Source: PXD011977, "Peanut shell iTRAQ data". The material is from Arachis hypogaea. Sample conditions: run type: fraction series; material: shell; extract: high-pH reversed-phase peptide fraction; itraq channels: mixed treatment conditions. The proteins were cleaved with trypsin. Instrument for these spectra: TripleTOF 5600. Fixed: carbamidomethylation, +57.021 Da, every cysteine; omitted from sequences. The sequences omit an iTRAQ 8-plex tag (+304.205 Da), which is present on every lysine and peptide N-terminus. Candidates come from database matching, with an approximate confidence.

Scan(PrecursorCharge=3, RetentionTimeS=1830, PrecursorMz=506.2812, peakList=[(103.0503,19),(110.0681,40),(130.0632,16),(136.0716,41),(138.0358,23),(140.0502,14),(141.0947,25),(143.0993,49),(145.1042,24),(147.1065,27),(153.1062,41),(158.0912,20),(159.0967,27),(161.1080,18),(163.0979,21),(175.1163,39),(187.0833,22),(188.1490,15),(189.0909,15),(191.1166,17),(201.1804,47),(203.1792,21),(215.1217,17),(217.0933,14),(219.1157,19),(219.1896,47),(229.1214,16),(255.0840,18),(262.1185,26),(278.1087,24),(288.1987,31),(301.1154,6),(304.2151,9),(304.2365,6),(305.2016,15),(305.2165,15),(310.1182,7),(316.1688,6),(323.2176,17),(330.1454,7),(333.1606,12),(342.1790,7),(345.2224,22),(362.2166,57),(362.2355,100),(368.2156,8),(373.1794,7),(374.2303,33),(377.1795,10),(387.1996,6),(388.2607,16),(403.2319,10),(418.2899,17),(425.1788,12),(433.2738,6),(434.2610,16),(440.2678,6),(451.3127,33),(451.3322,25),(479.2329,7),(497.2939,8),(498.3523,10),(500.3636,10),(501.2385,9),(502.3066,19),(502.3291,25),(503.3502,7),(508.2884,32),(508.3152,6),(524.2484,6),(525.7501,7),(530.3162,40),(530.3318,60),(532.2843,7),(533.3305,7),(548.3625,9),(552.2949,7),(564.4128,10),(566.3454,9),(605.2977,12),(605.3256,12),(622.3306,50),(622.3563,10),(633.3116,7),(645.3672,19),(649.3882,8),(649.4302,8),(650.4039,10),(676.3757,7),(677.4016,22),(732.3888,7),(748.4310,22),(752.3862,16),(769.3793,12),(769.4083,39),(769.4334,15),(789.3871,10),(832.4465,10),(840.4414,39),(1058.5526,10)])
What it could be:
#1 GPAFAFNYVAR, confident
Elemental formula: C65[13C]7H105N18[15N]O17
Error: +5.0 ppm
Matched intensity: 26%
Bonds covered: 9 of 10
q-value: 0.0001
Neutral mass: 1515.822 Da
Annotated peaks: 362.24 -> b1; 622.33 -> y5; 530.32 -> b3; 840.44 -> y7; 769.41 -> y6; 175.12 -> y1; 508.29 -> y4; 502.33 -> a3; 748.43 -> b5; 345.22 -> y3; 677.40 -> b4; 158.09 -> y1-NH3; 752.39 -> y6-NH3; 605.30 -> y5-NH3; 1058.55 -> y9; 377.18 -> int(NYV); 524.25 -> int(FNYV); 316.17 -> int(PAF)